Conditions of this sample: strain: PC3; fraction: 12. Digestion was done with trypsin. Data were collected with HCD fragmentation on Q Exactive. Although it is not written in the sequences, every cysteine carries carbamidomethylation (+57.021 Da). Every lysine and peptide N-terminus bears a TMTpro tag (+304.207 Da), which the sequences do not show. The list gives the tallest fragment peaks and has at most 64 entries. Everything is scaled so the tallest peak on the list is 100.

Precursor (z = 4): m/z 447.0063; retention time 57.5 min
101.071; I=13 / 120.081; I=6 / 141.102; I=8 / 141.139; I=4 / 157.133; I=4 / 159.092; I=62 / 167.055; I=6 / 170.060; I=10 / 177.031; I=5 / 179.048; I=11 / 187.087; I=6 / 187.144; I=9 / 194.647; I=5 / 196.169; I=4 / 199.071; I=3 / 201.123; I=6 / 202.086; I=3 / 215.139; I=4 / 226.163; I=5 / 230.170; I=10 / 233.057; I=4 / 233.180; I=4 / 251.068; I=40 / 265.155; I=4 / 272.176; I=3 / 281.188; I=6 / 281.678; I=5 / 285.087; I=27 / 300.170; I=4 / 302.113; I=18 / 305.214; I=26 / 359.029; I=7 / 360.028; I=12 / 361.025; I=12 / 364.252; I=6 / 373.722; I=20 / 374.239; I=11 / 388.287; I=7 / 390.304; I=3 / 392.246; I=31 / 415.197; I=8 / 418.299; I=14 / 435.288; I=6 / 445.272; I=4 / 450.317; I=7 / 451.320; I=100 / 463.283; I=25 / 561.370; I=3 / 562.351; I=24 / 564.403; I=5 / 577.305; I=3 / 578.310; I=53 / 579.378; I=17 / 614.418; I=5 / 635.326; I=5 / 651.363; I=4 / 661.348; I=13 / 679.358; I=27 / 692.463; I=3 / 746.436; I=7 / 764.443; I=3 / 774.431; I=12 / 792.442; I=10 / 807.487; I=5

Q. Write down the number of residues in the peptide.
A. Residue count: 10.

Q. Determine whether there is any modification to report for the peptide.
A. The answer is no.

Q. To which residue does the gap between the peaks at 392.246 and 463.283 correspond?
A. Here the gap is 71.037, a match for alanine (A) with its residue mass of 71.037.

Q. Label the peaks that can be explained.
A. 451.320 -> y1, 226.163 -> y1 2+, 579.378 -> y2, 692.463 -> y3, 807.487 -> y4, 392.246 -> b1, 463.283 -> b2, 578.310 -> b3, 679.358 -> b4, 792.442 -> b5, 561.370 -> y2-H2O, 562.351 -> y2-NH3, 281.678 -> y2-NH3 2+, 445.272 -> b2-H2O, 661.348 -> b4-H2O, 774.431 -> b5-H2O, 364.252 -> a1, 435.288 -> a2, 651.363 -> a4, 764.443 -> a5, 187.144 -> int TL-CO, 215.139 -> int TL, 272.176 -> int LW-CO, 300.170 -> int LW, 302.113 -> int WD, 415.197 -> int LWD, 101.071 -> Q immonium, 159.092 -> W immonium, 305.214 -> intact tag

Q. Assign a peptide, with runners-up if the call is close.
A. SADTLWDIQK, 99%

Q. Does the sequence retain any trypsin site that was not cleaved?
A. No missed cleavages.

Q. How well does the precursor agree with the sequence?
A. Against the calculated m/z of 447.0064, the error is -0.3 ppm.

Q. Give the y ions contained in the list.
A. y1, y2, y3 and y4.